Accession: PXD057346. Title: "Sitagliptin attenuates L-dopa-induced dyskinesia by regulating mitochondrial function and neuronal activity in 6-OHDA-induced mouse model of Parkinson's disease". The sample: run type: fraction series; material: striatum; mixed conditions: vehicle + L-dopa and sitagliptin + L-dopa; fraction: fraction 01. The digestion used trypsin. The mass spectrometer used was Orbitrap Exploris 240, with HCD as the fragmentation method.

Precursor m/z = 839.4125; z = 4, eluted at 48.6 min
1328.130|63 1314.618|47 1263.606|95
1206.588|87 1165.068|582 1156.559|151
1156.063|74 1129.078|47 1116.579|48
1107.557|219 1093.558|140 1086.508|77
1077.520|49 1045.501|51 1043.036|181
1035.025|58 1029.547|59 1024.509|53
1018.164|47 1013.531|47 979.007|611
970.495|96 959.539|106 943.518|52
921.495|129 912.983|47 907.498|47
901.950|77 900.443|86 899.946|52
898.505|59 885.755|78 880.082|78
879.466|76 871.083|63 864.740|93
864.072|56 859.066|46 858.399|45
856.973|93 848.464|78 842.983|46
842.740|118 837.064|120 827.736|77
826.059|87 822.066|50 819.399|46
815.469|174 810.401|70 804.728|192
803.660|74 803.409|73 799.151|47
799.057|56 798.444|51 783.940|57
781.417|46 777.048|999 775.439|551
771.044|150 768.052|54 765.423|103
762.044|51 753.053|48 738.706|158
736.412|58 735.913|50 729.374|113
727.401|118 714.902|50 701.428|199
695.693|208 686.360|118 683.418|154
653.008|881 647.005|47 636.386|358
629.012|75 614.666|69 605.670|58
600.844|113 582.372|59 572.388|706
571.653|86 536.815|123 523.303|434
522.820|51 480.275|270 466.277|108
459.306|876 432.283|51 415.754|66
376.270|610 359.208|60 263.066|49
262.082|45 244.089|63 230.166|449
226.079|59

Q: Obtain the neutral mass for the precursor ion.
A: Multiplying (m/z − 1.00728) by 4 gives a neutral mass of 3353.621 Da.

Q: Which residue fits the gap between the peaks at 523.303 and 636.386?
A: The observed gap, 113.083, agrees with the residue mass of leucine or isoleucine (L/I), 113.084.

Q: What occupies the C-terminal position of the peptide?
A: Lysine, K.

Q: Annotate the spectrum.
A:
m/z 376.27: y1 +K[TMT6plex]
m/z 523.30: y2 +M[Oxidation]
m/z 636.39: y3 +L
m/z 765.42: y4 +E
m/z 879.47: y5 +N
m/z 359.21: b1 +[TMT6plex]-E
m/z 415.75: b3++ +K[TMT6plex]N
m/z 959.54: b4 +E
m/z 480.28: b4++
m/z 536.82: b5++ +I
m/z 600.84: b6++ +Q
m/z 735.91: b8++ +NR
m/z 856.97: b10++ +LE
m/z 571.65: b10+++
m/z 921.50: b11++ +E
m/z 614.67: b11+++
m/z 979.01: b12++ +D
m/z 653.01: b12+++
m/z 1043.04: b13++ +Q
m/z 695.69: b13+++
m/z 1107.56: b14++ +E
m/z 738.71: b14+++
m/z 1165.07: b15++ +D
m/z 777.05: b15+++
m/z 826.06: b16+++ +M[Oxidation]
m/z 864.07: b17+++ +N
m/z 459.31: y2-CH4SO
m/z 572.39: y3-CH4SO
m/z 701.43: y4-CH4SO
m/z 815.47: y5-CH4SO
m/z 727.40: b8-NH3++
m/z 783.94: b9-NH3++
m/z 848.46: b10-NH3++
m/z 912.98: b11-NH3++
m/z 970.50: b12-NH3++
m/z 1156.06: b15-H2O++
m/z 1156.56: b15-NH3++
m/z 226.08: internal NE-H2O
m/z 244.09: internal NE
m/z 262.08: internal M[Oxidation]N
m/z 263.07: internal DM[Oxidation]
m/z 230.17: intact tag
m/z 736.41: b8++ 13C

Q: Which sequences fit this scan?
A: [TMT6plex]-EK[TMT6plex]NEIQNRLEEDQEDM[Oxidation]NELM[Oxidation]K[TMT6plex] [99%]

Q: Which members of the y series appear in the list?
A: y1, y2, y3, y4 and y5.

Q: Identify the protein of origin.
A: Unconventional myosin-XVIIIa (Myo18a, Q9JMH9), residues 1736 to 1756.

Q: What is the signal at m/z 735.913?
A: The peak at m/z 735.913 belongs to b8++, i.e. the first 8 residues (EKNEIQNR), charge 2+.

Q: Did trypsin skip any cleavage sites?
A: The sequence shows 2: after K2 and R8.